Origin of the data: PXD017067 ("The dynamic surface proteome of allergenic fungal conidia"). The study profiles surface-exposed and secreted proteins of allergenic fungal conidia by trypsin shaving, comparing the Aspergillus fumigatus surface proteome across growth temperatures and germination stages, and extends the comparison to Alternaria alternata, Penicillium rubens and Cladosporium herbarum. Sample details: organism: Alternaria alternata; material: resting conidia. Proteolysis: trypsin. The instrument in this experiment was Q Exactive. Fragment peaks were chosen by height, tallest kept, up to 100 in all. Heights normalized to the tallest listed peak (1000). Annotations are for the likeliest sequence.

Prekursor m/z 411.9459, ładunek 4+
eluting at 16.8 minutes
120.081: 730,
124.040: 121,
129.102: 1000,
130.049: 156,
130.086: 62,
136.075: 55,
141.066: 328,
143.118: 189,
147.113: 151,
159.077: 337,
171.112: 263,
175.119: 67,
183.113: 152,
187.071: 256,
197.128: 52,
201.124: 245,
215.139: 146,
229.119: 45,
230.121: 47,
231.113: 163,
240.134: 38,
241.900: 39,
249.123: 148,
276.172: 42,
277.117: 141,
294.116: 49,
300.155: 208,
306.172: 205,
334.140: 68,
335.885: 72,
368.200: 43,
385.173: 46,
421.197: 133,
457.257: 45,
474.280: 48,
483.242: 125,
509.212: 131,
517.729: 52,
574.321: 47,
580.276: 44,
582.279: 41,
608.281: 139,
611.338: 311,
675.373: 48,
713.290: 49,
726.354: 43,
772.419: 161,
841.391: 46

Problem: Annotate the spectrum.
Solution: 120.08 -> immonium F, 129.10 -> y_1-H2O, 130.09 -> y_1-NH3, 143.12 -> a_2, 147.11 -> y_1, 171.11 -> b_2, 300.16 -> b_3, 306.17 -> y_5++, 334.14 -> int(GEF), 421.20 -> y_7++, 457.26 -> y_4-NH3, 474.28 -> y_4, 611.34 -> y_5, 726.35 -> y_6, 841.39 -> y_7

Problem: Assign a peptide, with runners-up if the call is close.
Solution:
1) IGEFEEVDDHRNGK (high)

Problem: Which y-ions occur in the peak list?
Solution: y1, y4, y5, y6 and y7.